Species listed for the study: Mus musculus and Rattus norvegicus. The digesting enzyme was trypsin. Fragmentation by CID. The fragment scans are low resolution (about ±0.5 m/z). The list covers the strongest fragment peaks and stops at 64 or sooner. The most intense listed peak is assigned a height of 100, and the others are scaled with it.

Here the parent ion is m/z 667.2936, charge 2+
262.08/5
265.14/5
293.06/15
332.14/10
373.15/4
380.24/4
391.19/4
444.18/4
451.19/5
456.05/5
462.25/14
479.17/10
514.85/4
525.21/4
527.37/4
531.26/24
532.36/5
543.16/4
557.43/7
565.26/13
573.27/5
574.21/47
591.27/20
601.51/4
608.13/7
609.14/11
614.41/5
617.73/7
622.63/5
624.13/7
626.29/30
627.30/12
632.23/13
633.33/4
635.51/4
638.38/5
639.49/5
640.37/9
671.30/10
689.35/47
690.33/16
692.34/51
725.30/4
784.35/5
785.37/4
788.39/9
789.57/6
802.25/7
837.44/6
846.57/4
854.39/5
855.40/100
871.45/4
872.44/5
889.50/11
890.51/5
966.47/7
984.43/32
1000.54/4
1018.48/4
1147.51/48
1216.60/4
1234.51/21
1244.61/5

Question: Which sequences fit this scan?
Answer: VSYEYTEAEDK - 99%

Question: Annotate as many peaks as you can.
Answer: 262.08 -> y2 | 332.14 -> b3-H2O | 373.15 -> y3-H2O | 391.19 -> y3 | 444.18 -> y4-H2O | 451.19 -> a4 | 462.25 -> y4 | 479.17 -> b4 | 565.26 -> y9-H2O 2+ | 573.27 -> y5-H2O | 574.21 -> y9 2+ or y5-NH3 | 591.27 -> y5 | 617.73 -> y10 2+ | 692.34 -> y6 | 725.30 -> b6-H2O | 837.44 -> y7-H2O | 854.39 -> b7-H2O | 855.40 -> y7 | 872.44 -> b7 | 966.47 -> y8-H2O | 984.43 -> y8 | 1147.51 -> y9 | 1216.60 -> y10-H2O | 1234.51 -> y10

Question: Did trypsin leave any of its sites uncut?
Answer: None.

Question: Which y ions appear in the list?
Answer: y2, y3, y4, y5, y6, y7, y8, y9 and y10.

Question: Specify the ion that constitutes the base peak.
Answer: The ion y7 gives the peak at m/z 855.40; it corresponds to the last 7 residues (YTEAEDK), charge 1+.

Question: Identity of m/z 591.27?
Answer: The peak at m/z 591.27 comes from y5, that is, the last 5 residues (EAEDK), charge 1+.